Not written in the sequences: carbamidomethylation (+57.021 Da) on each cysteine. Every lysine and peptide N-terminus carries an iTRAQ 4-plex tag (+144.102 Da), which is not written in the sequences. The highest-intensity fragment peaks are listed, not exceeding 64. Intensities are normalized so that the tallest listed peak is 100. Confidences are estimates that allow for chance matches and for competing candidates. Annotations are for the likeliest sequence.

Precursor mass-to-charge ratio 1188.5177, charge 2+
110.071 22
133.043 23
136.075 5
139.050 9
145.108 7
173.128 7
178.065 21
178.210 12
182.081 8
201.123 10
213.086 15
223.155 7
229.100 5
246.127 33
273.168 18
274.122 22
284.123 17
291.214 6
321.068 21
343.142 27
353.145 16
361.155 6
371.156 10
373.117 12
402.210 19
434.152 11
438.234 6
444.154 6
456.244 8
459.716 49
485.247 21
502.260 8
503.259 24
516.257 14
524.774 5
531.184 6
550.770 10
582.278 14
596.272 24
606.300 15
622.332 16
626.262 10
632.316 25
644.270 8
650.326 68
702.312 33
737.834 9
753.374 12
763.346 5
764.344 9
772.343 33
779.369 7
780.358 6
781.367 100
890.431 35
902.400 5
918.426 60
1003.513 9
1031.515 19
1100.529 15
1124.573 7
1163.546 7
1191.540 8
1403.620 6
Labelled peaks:
182.081: y1 +Y
273.168: b1 +Q
402.210: b2 +E
503.259: b3 +T
650.326: b4 +F
781.367: b5 +M
918.426: b6 +H
1031.515: b7 +L
1191.540: b8 +C
1403.620: b10 +PD
702.312: b10^2+
737.834: b11^2+ +A
485.247: b3-H2O
632.316: b4-H2O
764.344: b5-NH3
772.343: b12-H2O^2+
622.332: a4
753.374: a5
890.431: a6
1003.513: a7
1163.546: a8
173.128: int. SL-CO
201.123: int. SL
213.086: int. PD
246.127: int. LC-CO
274.122: int. LC
284.123: int. PDA
321.068: int. CC
343.142: int. SLC-H2O
361.155: int. SLC
371.156: int. PDAS
373.117: int. CPD
434.152: int. LCC
444.154: int. CPDA
644.270: int. PDASLC
110.071: Imm-H
133.043: Imm-C(cam)
136.075: Imm-Y
145.108: tag ion
Candidate peptides:
  QETFMHLCPDASLCCLSY, probability 99%
Modifications: only the fixed ones | Molecular formula: C98[13C]3H154N25[15N]O32S4 | Calculated mass: 2375.0176 Da | Precursor error: +1.4 ppm | Cleavages seen: 11 of 17 | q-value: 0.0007 | Protein's organism: Mus musculus | Observed mass: 2375.021 Da | Specificity: one end was not made by the enzyme

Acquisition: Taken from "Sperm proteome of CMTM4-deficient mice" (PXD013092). The sample was prepared from Mus musculus. Experimental condition: material: sperm; itraq mix: Cmtm4 knockout and wild type. The proteins underwent trypsin digestion. The instrument used was Q Exactive.